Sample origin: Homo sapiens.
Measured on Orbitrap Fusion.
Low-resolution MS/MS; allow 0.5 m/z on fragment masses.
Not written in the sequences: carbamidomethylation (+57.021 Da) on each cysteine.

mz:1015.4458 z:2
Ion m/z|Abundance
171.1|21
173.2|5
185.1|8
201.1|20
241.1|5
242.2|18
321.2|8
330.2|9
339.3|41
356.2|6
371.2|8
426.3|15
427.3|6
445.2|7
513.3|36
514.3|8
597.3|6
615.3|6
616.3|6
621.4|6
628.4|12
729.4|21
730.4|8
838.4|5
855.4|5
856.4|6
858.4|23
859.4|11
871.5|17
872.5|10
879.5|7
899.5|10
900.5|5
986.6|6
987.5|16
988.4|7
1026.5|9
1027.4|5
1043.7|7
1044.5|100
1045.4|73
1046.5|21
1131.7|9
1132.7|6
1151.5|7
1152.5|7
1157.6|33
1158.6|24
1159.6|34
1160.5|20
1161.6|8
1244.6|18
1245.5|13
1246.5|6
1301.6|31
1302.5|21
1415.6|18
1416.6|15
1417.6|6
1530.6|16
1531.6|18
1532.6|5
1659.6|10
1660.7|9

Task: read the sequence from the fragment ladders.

The precursor ion at m/z 1015.4458 carries charge 2+, so its neutral mass is 2028.877 Da.

y series | from C-terminus | start H2O + H+ (19.018):
y? 185.1: +166.1 = an open gap
y? 339.3: +154.2 = a gap that fits G + P (order open)
y? 426.3: +87.0 = S
y? 513.3: +87.0 = S
y? 628.4: +115.1 = D
y? 858.4: +230.0 = a gap that fits D + D, or E + T, or M + V (order open)
y? 987.5: +129.1 = E
y? 1044.5: +57.0 = G
y? 1157.6: +113.1 = L/I
y? 1244.6: +87.0 = S
y? 1301.6: +57.0 = G
y? 1415.6: +114.0 = N
y? 1530.6: +115.0 = D
y? 1659.6: +129.0 = E
Gap between the last y ion and the whole peptide (MH+): 370.3 = an open gap

b series | from N-terminus | start H+ (1.007):
b2 171.1: +170.1 = a gap that fits A + V, or G + L/I (order open)
b4 371.2: +200.1 = a gap that fits A + E, or L/I + S, or T + V (order open)
b6 615.3: +244.1 = a gap that fits D + E, or F + P, or L/I + M, or M(+15.99) + P (order open)
b? 986.6: +371.3 = an open gap

Sequence with mass gaps: [gap 170.1][gap 200.1]EDNGSLGE[gap 230.0]DSS[gap 154.2][gap 166.1]. Each L may be isoleucine.

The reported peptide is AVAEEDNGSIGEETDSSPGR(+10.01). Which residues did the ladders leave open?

170.1 = AV (calculated 170.106)
200.1 = AE (calculated 200.080)
230.0 = ET (calculated 230.090)
154.2 = PG (calculated 154.074)
166.1 = R(+10.01) (calculated 166.109)
The peptide's calculated mass is 2028.875 Da.

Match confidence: secure
Explained peaks:
ion	m/z
y1	185.1
y3	339.3
y4	426.3
y5	513.3
y6	628.4
y8	858.4
y9	987.5
y10	1044.5
y11	1157.6
y12	1244.6
y13	1301.6
y14	1415.6
y15	1530.6
y16	1659.6
b2	171.1
b4	371.2
b6	615.3
b10	986.6
y3-H2O	321.2
b6-H2O	597.3
b9-H2O	855.4
b9-NH3	856.4
y2 or b3	242.2
y7 or b7	729.4
b11-NH3 or y10-H2O	1026.5
y4 isotope	427.3
y5 isotope	514.3
y8 isotope	859.4
y9 isotope	988.4
y10 isotope	1045.4
y11 isotope	1158.6
y12 isotope	1245.5
y13 isotope	1302.5
y14 isotope	1416.6
y15 isotope	1531.6
y16 isotope	1660.7